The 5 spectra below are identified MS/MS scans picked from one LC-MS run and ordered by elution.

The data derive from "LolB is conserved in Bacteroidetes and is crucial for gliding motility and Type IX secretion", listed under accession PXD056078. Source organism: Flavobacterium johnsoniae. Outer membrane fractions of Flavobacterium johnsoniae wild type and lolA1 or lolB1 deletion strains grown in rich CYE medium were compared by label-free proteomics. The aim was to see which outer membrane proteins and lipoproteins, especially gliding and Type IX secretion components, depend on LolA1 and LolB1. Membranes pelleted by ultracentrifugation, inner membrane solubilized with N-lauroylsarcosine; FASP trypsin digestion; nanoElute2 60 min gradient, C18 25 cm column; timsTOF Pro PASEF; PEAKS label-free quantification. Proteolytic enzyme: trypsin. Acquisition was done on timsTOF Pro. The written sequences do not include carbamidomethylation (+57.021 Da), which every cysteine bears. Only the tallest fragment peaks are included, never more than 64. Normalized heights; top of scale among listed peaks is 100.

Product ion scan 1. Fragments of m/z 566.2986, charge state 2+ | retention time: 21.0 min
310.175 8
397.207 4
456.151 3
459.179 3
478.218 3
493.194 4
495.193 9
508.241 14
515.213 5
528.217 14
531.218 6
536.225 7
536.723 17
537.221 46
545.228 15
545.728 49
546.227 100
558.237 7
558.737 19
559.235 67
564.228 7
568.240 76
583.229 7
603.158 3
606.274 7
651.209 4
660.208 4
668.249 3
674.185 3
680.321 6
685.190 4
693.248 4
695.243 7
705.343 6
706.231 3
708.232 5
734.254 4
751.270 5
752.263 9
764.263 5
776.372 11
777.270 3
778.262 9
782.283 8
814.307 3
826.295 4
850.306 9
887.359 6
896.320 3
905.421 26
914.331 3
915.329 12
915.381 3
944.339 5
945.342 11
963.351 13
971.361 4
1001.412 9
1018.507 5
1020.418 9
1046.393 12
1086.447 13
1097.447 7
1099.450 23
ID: ILEAVDENTK
Confidence: probable
Modified residues: none; Chemical formula: C48H82N12O19; Monoisotopic mass: 1130.5819 Da; Precursor error: +0.6 ppm; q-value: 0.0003; From protein: Histidinol-phosphate aminotransferase (hisC, A5FFY0); Species: Flavobacterium johnsoniae
Peak annotations: 905.421 y8 | 606.274 y5 | 705.343 y6 | 1018.507 y9

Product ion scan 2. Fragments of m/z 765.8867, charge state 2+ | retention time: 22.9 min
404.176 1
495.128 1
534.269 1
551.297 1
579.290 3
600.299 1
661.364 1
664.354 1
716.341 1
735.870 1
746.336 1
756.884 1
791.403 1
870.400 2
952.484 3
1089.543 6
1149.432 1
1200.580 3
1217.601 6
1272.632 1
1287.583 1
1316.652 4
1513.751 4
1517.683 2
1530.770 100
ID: DVVQHYQALSSAGR
Confidence: probable
Modified residues: none; Chemical formula: C65H103N21O22; Monoisotopic mass: 1529.7587 Da; Precursor error: +0.1 ppm; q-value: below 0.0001; From protein: Uncharacterized conserved protein (SAMN05444388_10135, A0A1M5FPD4); Species: Flavobacterium johnsoniae
Peak annotations: 1530.770 prec | 1089.543 y10 | 1217.601 y11 | 1316.652 y12 | 579.290 b5 | 1200.580 y11-NH3 | 952.484 y9 | 870.400 b7 | 756.884 prec-H2O(2+) | 661.364 y7 | 551.297 a5 | 600.299 y11-H2O(2+)

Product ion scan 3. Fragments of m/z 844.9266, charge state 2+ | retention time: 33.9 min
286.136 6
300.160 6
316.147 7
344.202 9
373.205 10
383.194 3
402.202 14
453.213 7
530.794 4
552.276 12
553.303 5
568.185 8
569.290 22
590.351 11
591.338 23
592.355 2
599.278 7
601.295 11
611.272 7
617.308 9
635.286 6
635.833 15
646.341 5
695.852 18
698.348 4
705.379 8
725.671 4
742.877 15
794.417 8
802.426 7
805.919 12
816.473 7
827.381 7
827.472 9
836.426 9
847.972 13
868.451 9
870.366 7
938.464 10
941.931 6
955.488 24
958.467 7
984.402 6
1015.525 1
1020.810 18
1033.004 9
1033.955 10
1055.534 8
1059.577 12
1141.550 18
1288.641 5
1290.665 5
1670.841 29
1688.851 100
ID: ADLTFSVSYDSDIKK
Confidence: probable
Modified residues: none; Chemical formula: C75H117N17O27; Monoisotopic mass: 1687.8305 Da; Precursor error: +4.8 ppm; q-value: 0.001; From protein: Small conductance mechanosensitive channel (SAMN05444388_101239, A0A1M5G3S5); Species: Flavobacterium johnsoniae
Peak annotations: 1688.851 prec | 955.488 y8 | 742.877 y13-H2O(2+) | 635.833 y11-H2O(2+) | 590.351 y5 | 938.464 y8-NH3 | 617.308 b6-H2O | 868.451 y7 | 836.426 prec-NH3(2+) | 705.379 y6 | 300.160 b3 | 1288.641 y11 | 383.194 b4-H2O

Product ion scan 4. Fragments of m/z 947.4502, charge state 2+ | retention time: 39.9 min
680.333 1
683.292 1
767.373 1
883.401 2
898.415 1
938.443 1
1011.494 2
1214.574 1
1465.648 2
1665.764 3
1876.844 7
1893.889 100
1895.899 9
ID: DLSLNHSMISLGSCTMK
Confidence: probable
Modified residues: only the fixed ones; Chemical formula: C77H132N22O27S3; Monoisotopic mass: 1892.8794 Da; Precursor error: +3.4 ppm; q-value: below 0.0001; From protein: Glycine dehydrogenase (decarboxylating) (gcvP, A5FMT0); Species: Flavobacterium johnsoniae
Peak annotations: 1893.889 prec | 1665.764 y15 | 883.401 y8 | 1465.648 y13 | 1011.494 b9 | 1214.574 y11 | 683.292 y6 | 680.333 b6 | 938.443 prec-H2O(2+) | 898.415 b8 | 767.373 b7

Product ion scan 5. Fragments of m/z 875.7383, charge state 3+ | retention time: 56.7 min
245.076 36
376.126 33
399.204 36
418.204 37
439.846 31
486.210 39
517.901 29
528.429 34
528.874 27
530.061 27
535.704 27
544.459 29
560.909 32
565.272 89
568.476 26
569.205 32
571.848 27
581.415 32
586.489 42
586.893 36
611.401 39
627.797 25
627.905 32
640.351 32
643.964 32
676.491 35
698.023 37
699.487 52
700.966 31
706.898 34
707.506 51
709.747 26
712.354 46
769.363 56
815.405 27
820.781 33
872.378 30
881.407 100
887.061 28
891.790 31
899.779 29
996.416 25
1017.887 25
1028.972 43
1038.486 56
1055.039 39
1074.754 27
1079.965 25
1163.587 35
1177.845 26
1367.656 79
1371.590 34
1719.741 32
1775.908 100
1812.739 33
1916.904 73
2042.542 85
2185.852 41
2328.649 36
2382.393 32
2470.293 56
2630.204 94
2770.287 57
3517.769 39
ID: AGGIMSSEYAAGYIQDELGFFENR
Confidence: probable
Modified residues: none; Chemical formula: C116H169N29O39S; Monoisotopic mass: 2624.1853 Da; Precursor error: +3.0 ppm; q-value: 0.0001; From protein: Iron complex outermembrane recepter protein (SAMN05444388_104265, A0A1M5MQV2); Species: Flavobacterium johnsoniae
Peak annotations: 565.272 y4 | 1367.656 y11 | 769.363 y6 | 418.204 y3 | 627.797 y10(2+)